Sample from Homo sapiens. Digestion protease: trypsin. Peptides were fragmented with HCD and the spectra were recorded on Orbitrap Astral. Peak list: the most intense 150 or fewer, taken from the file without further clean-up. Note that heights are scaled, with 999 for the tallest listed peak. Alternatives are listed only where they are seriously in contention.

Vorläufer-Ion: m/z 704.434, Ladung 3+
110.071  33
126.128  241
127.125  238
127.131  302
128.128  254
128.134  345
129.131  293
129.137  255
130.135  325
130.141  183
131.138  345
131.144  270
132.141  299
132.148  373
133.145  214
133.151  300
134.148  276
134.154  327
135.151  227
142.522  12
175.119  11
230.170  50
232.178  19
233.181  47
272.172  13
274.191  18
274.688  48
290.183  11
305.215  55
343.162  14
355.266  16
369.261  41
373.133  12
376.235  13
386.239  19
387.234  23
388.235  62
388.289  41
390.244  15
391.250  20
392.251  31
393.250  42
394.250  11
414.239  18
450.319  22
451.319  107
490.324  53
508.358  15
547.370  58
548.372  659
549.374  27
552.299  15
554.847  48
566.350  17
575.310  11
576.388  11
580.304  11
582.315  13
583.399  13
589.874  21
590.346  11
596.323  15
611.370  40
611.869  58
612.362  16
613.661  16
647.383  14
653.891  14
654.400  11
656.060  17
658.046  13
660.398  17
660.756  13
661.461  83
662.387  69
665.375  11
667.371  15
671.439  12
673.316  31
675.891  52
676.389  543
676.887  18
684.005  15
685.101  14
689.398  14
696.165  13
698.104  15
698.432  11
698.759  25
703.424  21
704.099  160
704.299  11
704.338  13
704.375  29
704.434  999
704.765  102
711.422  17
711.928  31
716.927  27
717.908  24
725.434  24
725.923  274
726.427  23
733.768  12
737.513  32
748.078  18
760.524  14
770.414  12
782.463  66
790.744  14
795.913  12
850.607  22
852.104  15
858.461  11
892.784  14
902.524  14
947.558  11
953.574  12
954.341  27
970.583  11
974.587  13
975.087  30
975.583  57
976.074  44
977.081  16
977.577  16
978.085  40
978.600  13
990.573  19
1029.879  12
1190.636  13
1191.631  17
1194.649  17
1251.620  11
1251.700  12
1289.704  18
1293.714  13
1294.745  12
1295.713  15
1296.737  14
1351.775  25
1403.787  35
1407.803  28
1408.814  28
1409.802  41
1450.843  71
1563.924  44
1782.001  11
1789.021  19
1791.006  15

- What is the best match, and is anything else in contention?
  [TMTpro]-K[TMTpro]LEENEVIPK[TMTpro], 99%

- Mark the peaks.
  704.43,parent+++
548.37,y2
676.39,b6++
132.15,reporter
128.13,reporter
131.14,reporter
134.15,reporter
130.14,reporter
127.13,reporter
133.15,reporter
132.14,reporter
129.13,reporter
134.15,reporter
725.92,b7++
131.14,reporter
129.14,reporter
128.13,reporter
126.13,reporter
127.13,reporter
135.15,reporter
133.15,reporter
130.14,reporter
451.32,y1
704.77,parent+++ iso1
661.46,y3
1450.84,b7
782.46,b8++
611.87,b5++
305.22,tag ion
490.32,b3++
274.69,y2++
554.85,b4++
1563.92,b8
369.26,b1++
737.51,b1
716.93,b7-H2O++
549.37,y2 iso1
1351.78,b6
698.76,parent-NH3+++
726.43,b7++ iso1
850.61,b2
676.89,b6++ iso1
760.52,y4
343.16,internal NEV
373.13,internal EEN

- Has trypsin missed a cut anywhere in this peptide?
  Missed sites: 1, after K1.

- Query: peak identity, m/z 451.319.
  The annotation at m/z 451.319 is y1, which stands for the last residue (K), charge 1+.

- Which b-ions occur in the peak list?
  b1, b2, b3, b4, b5, b6, b7 and b8.

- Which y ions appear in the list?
  y1, y2, y3 and y4.